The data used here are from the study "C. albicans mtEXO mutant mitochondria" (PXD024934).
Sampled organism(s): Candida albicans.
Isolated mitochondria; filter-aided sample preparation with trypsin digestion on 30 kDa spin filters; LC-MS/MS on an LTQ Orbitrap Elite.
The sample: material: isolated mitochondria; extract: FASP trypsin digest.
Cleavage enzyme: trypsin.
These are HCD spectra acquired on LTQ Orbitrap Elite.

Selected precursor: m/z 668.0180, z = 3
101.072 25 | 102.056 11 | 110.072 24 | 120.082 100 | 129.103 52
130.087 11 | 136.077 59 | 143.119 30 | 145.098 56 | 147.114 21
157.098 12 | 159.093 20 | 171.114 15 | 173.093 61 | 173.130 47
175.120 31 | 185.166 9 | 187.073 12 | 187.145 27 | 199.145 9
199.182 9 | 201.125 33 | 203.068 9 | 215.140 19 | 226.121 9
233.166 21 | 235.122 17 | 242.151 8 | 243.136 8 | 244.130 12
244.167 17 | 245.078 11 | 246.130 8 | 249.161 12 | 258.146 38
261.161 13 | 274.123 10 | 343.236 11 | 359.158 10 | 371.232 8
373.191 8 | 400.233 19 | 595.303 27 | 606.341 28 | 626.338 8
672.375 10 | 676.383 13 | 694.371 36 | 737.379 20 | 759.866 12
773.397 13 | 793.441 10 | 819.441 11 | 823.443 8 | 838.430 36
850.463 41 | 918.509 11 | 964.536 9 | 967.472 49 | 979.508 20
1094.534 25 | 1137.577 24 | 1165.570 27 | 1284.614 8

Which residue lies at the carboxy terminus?
R, that is, arginine.

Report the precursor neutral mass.
M = (m/z − 1.00728) × 3 = 2001.032 Da.

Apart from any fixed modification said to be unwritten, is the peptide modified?
The answer is no.

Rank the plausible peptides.
GVITIPHTDNMFYLPQR
How sure: very strong

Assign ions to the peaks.
101.072: immonium Q, 110.072: immonium H, 120.082: immonium F, 129.103: a(2), 136.077: immonium Y, 157.098: b(2), 175.120: y(1), 343.236: a(4), 371.232: b(4), 400.233: y(3), 676.383: y(5), 759.866: y(12)++, 1284.614: y(10)

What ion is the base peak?
The signal at m/z 120.082 corresponds to immonium F, namely the immonium ion of phenylalanine.

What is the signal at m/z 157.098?
What appears at m/z 157.098 is b(2), namely the first 2 residues (GV), charge 1+.